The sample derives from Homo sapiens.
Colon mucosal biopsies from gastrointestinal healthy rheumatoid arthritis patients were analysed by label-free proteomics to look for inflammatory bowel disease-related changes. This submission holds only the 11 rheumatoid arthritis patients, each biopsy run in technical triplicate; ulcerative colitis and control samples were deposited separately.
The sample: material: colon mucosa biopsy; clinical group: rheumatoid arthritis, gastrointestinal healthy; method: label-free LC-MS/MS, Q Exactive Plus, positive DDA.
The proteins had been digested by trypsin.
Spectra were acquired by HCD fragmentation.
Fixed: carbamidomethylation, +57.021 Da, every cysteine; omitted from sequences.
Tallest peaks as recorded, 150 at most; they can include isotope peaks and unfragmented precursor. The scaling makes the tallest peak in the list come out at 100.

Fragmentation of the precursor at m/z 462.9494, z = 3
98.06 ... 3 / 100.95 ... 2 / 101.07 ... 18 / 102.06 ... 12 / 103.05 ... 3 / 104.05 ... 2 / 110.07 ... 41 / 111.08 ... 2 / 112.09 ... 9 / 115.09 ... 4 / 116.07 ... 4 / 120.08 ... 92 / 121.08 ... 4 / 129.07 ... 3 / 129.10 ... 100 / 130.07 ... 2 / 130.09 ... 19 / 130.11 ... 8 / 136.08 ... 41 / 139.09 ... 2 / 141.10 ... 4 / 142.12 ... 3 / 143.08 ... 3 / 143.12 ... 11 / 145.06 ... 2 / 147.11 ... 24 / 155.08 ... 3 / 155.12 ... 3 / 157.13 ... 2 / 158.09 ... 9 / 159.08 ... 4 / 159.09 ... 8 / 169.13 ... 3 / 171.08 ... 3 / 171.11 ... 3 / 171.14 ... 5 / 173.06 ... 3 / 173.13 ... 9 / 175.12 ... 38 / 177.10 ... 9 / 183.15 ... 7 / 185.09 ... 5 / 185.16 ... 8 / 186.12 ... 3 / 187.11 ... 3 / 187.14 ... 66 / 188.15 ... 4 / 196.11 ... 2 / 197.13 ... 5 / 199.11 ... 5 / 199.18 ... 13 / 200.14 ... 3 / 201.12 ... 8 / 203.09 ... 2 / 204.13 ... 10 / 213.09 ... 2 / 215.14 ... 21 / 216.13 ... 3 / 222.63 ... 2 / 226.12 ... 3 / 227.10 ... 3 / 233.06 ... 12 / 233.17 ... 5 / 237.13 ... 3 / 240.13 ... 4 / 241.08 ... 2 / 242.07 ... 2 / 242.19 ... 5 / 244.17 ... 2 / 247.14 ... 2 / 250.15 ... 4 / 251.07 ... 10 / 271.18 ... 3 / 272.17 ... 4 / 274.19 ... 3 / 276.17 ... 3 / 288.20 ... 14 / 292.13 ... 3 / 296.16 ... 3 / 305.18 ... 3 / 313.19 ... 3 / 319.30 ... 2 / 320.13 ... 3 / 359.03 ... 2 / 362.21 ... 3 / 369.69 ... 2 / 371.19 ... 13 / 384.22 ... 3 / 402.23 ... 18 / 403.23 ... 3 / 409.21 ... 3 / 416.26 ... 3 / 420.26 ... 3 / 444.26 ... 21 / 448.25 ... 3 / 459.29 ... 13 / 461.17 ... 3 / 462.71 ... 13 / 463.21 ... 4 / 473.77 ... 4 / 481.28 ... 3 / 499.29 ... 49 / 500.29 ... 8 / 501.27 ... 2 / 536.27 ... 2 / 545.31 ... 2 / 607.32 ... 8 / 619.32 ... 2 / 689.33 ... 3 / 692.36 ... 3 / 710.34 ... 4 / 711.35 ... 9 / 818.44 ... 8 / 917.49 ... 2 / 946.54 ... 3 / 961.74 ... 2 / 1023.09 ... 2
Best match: TIIIKGYVPPTGK, probability 99%
PTMs: none
Share of listed intensity explained: 40%
From protein: Galectin-4 (LGALS4, P56470)
Location: 207-219
Measured neutral mass: 1385.826 Da
Order not shown by the fragments: T1-I2, G6-V8
Fragment assignments: 129.10 (y1-H2O), 130.09 (y1-NH3), 130.11 (y1-H2O iso1), 136.08 (Imm-Y), 147.11 (y1), 186.12 (y2-H2O), 187.11 (y2-NH3), 187.14 (a2), 188.15 (a2 iso1), 197.13 (b2-H2O), 204.13 (y2), 215.14 (b2), 250.15 (y5 2+), 296.16 (int(PPT)), 305.18 (y3), 384.22 (y4-H2O), 402.23 (y4), 448.25 (int(KGYV)), 473.77 (y9 2+), 481.28 (y5-H2O), 499.29 (y5), 500.29 (y5 iso1), 818.44 (y8), 946.54 (y9)